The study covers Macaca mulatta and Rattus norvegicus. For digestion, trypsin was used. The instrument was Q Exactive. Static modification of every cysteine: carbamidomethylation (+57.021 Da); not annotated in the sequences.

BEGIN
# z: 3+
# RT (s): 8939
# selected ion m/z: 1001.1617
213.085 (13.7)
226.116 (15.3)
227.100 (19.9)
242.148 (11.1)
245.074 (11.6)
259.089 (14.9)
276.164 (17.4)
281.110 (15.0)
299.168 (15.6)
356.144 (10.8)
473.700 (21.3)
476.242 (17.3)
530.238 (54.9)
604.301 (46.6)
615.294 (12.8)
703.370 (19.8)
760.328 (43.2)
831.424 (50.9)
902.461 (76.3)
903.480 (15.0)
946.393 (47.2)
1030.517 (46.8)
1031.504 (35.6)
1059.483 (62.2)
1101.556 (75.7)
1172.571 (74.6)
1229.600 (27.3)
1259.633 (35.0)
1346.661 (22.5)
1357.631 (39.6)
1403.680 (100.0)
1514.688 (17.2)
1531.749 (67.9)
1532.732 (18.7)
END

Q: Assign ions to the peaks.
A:
242.148: internal QI
259.089: internal EE
276.164: y2
299.168: internal LGQ
473.700: b8^2
476.242: y4
530.238: b9^2
604.301: y5
615.294: b11^2
703.370: y6
760.328: b6
831.424: y7
902.461: y8
946.393: b8
1030.517: y9
1059.483: b9
1101.556: y10
1172.571: b10
1229.600: b11
1259.633: y12
1346.661: y13
1357.631: b12
1403.680: y14
1514.688: y15-NH3
1531.749: y15

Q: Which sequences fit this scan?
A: HHQEEVGELLGQIQGSSAAQAQVQAETR
Assignment confidence: 0.99
Runners-up: -